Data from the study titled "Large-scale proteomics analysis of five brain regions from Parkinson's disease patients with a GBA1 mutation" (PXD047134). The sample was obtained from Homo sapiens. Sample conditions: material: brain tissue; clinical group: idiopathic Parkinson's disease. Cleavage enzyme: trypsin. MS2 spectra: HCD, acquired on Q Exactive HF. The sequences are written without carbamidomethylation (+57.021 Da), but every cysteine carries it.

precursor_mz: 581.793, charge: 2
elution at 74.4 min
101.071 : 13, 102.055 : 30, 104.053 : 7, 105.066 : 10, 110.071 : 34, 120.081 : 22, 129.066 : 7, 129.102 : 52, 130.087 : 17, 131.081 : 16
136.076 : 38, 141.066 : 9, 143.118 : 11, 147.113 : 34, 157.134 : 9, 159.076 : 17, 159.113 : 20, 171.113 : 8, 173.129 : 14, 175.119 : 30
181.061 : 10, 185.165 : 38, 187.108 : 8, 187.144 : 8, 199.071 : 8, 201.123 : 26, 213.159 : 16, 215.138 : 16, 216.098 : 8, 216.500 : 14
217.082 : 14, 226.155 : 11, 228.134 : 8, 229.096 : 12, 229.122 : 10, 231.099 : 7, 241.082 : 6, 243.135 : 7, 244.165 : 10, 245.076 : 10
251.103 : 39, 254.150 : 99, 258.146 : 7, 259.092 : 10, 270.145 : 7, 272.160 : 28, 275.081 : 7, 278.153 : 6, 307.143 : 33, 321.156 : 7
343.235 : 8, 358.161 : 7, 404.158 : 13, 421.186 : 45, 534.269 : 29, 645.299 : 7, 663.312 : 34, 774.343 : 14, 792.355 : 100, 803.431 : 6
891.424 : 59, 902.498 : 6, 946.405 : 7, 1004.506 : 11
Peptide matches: {"GTLVEEINCK": "high, 99%"}
Modifications: only the fixed ones | Elemental formula: C48H83N13O18S | Share of listed intensity explained: 64% | Cleavages seen: 8 of 9 | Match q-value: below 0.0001 | Organism: Homo sapiens | Neutral mass: 1161.571 Da | Residues whose order the peaks leave open: G1-T2
Fragment annotation:
m/z 102.06: imm(E)
m/z 129.10: y1-H2O
m/z 130.09: y1-NH3
m/z 131.08: a2
m/z 141.07: b2-H2O
m/z 147.11: y1
m/z 159.08: b2
m/z 185.17: internal-LV-CO
m/z 187.14: internal-TL-CO
m/z 213.16: internal-LV
m/z 215.14: internal-TL
m/z 228.13: internal-IN
m/z 231.10: internal-EE-CO
m/z 241.08: internal-EE-H2O
m/z 243.14: internal-EI
m/z 244.17: a3
m/z 254.15: b3-H2O
m/z 259.09: internal-EE
m/z 272.16: b3
m/z 275.08: internal-NC
m/z 307.14: y2
m/z 358.16: internal-VEE
m/z 404.16: y3-NH3
m/z 421.19: y3
m/z 534.27: y4
m/z 645.30: y5-H2O
m/z 663.31: y5
m/z 774.34: y6-H2O
m/z 792.36: y6
m/z 891.42: y7
m/z 1004.51: y8